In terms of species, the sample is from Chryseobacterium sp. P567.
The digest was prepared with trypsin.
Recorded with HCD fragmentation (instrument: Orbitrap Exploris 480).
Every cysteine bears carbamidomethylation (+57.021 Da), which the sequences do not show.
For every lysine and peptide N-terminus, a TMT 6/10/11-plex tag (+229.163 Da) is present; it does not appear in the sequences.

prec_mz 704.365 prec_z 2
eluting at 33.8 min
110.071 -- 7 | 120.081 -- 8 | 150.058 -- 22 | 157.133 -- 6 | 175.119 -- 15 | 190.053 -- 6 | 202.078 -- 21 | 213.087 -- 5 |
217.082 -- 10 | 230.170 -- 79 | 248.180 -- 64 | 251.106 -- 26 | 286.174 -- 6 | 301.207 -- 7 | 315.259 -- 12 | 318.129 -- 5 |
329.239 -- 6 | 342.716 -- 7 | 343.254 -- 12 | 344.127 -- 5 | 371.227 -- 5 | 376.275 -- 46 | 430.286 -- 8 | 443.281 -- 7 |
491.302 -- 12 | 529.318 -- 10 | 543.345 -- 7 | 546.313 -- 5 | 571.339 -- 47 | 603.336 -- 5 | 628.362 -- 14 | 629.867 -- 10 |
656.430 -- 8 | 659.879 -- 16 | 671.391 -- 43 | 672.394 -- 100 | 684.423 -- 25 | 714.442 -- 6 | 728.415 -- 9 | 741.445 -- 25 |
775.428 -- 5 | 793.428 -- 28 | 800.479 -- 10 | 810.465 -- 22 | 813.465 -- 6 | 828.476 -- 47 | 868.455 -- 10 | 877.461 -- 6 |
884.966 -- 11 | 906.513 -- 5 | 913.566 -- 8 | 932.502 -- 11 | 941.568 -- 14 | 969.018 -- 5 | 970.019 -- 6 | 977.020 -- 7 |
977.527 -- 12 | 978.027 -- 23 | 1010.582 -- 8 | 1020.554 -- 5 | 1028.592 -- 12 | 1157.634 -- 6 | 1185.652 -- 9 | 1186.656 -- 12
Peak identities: y1 at 150.06 | whole tag at 230.17 | y2 at 251.11 | internal SET at 318.13 | b1 at 329.24 | internal IGSL at 371.23 | b2 at 443.28 | a3 at 543.35 | b3 at 571.34 | a4 at 656.43 | b4 at 684.42 | b5 at 741.45 | a6 at 800.48 | b6-H2O at 810.47 | b6 at 828.48 | a7 at 913.57 | b7 at 941.57 | b8-H2O at 1010.58 | b8 at 1028.59 | b9 at 1157.63
Proposed peptide: VNQIGSLSETM
Reliability: 0.90
Molecular formula: C56[13C]4H103N14[15N]O21S
Share of listed intensity explained: 38%
Precursor neutral mass: 1406.715 Da
Cleavage: one end was not made by the enzyme